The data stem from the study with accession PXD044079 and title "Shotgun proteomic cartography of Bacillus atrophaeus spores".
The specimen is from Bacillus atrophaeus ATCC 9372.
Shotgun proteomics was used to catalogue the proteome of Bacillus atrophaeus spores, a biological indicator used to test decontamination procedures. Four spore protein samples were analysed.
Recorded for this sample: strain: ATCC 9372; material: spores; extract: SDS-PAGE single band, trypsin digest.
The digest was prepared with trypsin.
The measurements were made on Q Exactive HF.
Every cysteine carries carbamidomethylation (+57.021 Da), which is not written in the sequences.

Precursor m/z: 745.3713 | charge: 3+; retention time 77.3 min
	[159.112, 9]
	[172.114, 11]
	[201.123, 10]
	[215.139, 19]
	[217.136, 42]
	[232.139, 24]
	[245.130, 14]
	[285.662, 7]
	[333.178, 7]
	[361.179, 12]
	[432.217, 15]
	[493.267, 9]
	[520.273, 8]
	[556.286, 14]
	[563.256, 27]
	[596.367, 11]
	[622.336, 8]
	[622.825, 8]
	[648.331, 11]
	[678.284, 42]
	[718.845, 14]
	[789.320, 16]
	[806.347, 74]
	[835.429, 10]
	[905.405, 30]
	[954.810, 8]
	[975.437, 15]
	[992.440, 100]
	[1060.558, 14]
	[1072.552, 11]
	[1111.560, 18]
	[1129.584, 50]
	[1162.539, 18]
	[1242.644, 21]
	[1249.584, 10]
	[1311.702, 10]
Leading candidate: KPGSIISSNTSGISVQDMAEGR
Estimated probability: 0.99
Modified residues: none
Elemental formula: C91H156N28O35S
Intensity explained: 72%
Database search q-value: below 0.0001
Stretches of unproven order: K1-I6, S7-T10, G21-R22
Peaks accounted for: {"201.123": "internal SI", "232.139": "y2", "361.179": "y3", "432.217": "y4", "493.267": "b10^2+", "556.286": "b12-H2O^2+", "563.256": "y5", "596.367": "b6", "678.284": "y6", "789.320": "y7-NH3", "806.347": "y7", "905.405": "y8", "992.440": "y9", "1072.552": "b11", "1111.560": "b12-H2O", "1129.584": "b12", "1162.539": "y11", "1242.644": "b13", "1249.584": "y12", "1311.702": "b14-H2O"}